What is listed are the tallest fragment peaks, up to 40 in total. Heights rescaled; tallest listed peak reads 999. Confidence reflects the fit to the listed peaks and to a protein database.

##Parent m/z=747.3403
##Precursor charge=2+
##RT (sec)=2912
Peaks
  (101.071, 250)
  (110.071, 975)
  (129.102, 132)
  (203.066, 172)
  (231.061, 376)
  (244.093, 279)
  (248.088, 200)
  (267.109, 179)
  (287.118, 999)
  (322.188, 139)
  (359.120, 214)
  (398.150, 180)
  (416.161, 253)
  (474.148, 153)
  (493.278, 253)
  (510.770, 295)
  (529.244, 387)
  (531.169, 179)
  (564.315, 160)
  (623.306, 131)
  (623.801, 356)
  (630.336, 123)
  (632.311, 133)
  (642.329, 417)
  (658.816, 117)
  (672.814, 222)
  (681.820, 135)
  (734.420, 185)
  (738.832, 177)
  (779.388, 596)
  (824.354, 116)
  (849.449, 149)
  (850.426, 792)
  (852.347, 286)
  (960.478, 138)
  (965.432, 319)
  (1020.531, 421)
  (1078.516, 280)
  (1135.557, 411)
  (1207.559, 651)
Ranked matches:
- DDQDGLAHLLEHM (confidence 99%)
Elemental formula: C62H96N18O23S; Theoretical neutral mass: 1492.6616 Da; Share of listed intensity explained: 89%; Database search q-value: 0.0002
Annotation:
ion	m/z
imm. Q	101.071
imm. H	110.071
a2	203.066
b2	231.061
internal DQ	244.093
internal EH	267.109
y2	287.118
internal LAH	322.188
b3	359.120
y3-H2O	398.150
y3	416.161
b4	474.148
internal HLLE	493.278
y9^2	510.770
y4	529.244
b5	531.169
y11-H2O^2	623.306
y11-NH3^2	623.801
y11^2	632.311
y5	642.329
b12^2	672.814
parent-NH3^2	738.832
y6	779.388
a8	824.354
y7	850.426
b8	852.347
b9	965.432
y9	1020.531
b10	1078.516
y10	1135.557
b11	1207.559

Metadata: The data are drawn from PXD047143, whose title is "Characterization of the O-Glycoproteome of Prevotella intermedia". The sample originates from Prevotella intermedia ATCC 25611 = DSM 20706. Sample conditions: strain: ATCC 25611. The protein sample was treated with trypsin for digestion. MS used: Orbitrap Fusion Lumos.